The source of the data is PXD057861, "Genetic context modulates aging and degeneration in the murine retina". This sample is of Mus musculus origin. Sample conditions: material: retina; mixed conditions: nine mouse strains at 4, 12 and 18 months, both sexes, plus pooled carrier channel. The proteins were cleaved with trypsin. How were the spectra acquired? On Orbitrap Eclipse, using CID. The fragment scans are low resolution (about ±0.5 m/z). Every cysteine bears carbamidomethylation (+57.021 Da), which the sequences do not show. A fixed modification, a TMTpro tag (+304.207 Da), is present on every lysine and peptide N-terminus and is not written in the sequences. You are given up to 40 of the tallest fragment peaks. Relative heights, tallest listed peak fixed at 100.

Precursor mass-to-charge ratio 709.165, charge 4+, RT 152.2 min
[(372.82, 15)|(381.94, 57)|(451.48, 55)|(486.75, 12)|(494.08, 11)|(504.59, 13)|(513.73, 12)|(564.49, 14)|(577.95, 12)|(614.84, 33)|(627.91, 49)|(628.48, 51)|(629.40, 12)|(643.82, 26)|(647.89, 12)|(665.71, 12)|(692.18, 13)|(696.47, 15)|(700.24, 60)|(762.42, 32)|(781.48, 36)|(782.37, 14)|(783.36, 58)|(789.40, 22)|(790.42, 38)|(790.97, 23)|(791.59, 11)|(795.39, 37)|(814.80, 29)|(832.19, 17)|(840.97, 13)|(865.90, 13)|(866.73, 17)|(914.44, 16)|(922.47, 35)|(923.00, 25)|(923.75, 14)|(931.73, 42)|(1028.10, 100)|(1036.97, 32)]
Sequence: VIPYFTQTPYSFLPLPTIK
How sure: 0.90
Modifications: only the fixed ones; Calculated mass: 2832.6327 Da; Share of listed intensity explained: 28%; Taxon: Mus musculus
Peak identities:
[(372.82, 15) = none|(381.94, 57) = y4²⁺|(451.48, 55) = y1|(486.75, 12) = none|(494.08, 11) = none|(504.59, 13) = none|(513.73, 12) = none|(564.49, 14) = y2|(577.95, 12) = none|(614.84, 33) = none|(627.91, 49) = none|(628.48, 51) = none|(629.40, 12) = none|(643.82, 26) = none|(647.89, 12) = none|(665.71, 12) = y3|(692.18, 13) = none|(696.47, 15) = none|(700.24, 60) = none|(762.42, 32) = y4|(781.48, 36) = none|(782.37, 14) = none|(783.36, 58) = none|(789.40, 22) = none|(790.42, 38) = y11²⁺|(790.97, 23) = none|(791.59, 11) = none|(795.39, 37) = none|(814.80, 29) = none|(832.19, 17) = y12-H2O²⁺|(840.97, 13) = y12²⁺|(865.90, 13) = none|(866.73, 17) = none|(914.44, 16) = none|(922.47, 35) = none|(923.00, 25) = none|(923.75, 14) = none|(931.73, 42) = b13²⁺|(1028.10, 100) = none|(1036.97, 32) = b15²⁺]